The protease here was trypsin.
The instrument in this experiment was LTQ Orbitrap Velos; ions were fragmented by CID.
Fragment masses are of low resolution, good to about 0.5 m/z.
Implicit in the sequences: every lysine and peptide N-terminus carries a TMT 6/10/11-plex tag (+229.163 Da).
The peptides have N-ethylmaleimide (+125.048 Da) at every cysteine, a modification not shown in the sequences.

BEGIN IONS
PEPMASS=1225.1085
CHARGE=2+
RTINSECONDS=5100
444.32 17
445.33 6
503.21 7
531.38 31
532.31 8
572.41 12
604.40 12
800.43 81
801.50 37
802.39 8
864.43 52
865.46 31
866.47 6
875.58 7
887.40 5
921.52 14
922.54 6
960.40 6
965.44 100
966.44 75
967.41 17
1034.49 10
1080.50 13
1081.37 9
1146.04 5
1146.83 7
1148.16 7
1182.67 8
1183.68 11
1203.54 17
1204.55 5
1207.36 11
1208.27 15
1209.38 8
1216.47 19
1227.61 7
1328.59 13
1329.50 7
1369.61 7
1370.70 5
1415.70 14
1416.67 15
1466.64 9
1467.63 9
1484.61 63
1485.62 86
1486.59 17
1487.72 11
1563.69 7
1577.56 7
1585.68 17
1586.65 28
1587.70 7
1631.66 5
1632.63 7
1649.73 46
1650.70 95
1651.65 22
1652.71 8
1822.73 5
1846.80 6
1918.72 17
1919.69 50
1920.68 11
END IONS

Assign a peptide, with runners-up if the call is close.
TLSPGDSFSTFDTPYCK (firm, 99%)

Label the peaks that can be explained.
b2 = 444.32, b2 M+1 = 445.33, a3 = 503.21, b3 = 531.38, b3 M+1 = 532.31, y2 = 604.40, b6 = 800.43, b6 M+1 = 801.50, y4 = 864.43, y4 M+1 = 865.46, b7 = 887.40, y14++ = 960.40, y5 = 965.44, y5 M+1 = 966.44, b8 = 1034.49, y6 = 1080.50, y6 M+1 = 1081.37, y7 = 1227.61, y8 = 1328.59, y8 M+1 = 1329.50, b11 = 1369.61, b11 M+1 = 1370.70, y9 = 1415.70, y9 M+1 = 1416.67, b12-H2O = 1466.64, b12 = 1484.61, b13 = 1585.68, y11-H2O = 1631.66, y11-NH3 = 1632.63, y11 = 1649.73, y14 = 1918.72

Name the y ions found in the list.
y2, y4, y5, y6, y7, y8, y9, y11 and y14.

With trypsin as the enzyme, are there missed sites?
None.